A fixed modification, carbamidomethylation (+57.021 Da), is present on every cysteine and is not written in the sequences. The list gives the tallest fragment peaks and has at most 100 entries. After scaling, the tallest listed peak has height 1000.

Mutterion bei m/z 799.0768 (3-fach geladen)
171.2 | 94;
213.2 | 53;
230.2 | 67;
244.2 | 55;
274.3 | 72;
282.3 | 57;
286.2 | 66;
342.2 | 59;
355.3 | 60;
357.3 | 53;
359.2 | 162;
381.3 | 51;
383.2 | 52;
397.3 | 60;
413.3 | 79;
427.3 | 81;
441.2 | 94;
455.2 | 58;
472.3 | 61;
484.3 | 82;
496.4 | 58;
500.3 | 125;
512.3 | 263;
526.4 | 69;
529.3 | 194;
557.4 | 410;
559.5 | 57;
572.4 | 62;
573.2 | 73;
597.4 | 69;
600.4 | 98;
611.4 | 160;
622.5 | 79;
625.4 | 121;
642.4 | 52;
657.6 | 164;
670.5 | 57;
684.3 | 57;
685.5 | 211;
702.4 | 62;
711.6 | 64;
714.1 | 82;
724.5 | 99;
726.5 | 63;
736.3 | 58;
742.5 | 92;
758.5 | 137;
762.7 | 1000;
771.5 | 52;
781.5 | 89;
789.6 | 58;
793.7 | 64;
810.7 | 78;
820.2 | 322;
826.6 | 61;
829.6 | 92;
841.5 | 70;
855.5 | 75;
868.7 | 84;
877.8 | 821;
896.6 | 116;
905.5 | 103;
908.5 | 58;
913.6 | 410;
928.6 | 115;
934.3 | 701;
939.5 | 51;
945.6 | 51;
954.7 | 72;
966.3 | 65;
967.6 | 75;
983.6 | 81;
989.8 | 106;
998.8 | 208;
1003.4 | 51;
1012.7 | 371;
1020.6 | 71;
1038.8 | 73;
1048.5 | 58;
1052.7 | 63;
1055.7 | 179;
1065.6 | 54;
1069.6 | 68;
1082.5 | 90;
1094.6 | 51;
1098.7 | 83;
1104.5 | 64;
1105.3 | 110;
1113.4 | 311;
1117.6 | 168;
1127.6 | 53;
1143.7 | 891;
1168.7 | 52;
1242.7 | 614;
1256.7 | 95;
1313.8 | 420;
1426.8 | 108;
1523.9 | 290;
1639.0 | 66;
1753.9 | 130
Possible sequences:
- AVDNEIDDPLAVMVDLKGPEVR - 99%
Formula: C103H171N27O36S | Precursor error: -0.6 ppm | Explained intensity: 66% | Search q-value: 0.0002 | Order taken from the database: A1-V2, D15-L16, P19-E20, V21-R22
Assignments: 274.3 = y2+ | 500.3 = y4+ | 557.4 = y5+ | 685.5 = y6+ | 913.6 = y8+ | 1012.7 = y9+ | 1143.7 = y10+ | 572.4 = y10++ | 1242.7 = y11+ | 1313.8 = y12+ | 657.6 = y12++ | 1426.8 = y13+ | 714.1 = y13++ | 1523.9 = y14+ | 762.7 = y14++ | 1639.0 = y15+ | 820.2 = y15++ | 1753.9 = y16+ | 877.8 = y16++ | 934.3 = y17++ | 998.8 = y18++ | 1055.7 = y19++ | 1113.4 = y20++ | 171.2 = b2+ | 286.2 = b3+ | 529.3 = b5+ | 642.4 = b6+ | 1082.5 = b10+ | 781.5 = y7-NH3+ | 868.7 = y16-H2O++ | 989.8 = y18-H2O++ | 383.2 = b4-NH3+ | 512.3 = b5-NH3+ | 625.4 = b6-NH3+ | 1065.6 = b10-NH3+ | 1052.7 = b20-H2O++

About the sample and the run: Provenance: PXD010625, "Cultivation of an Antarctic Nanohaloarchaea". The sample: run type: fraction series; organism: Candidatus Nanohaloarchaeum antarcticus with Halorubrum lacusprofundi (enrichment co-culture); material: cells (whole cell protein extract); extract: SDS-PAGE gel slice, in-gel trypsin digest; fraction: gel slice 52-95 kDa. Peptides were produced with trypsin as the protease. Instrument for these spectra: Orbitrap Fusion Lumos. The fragment scans are low resolution (about ±0.5 m/z).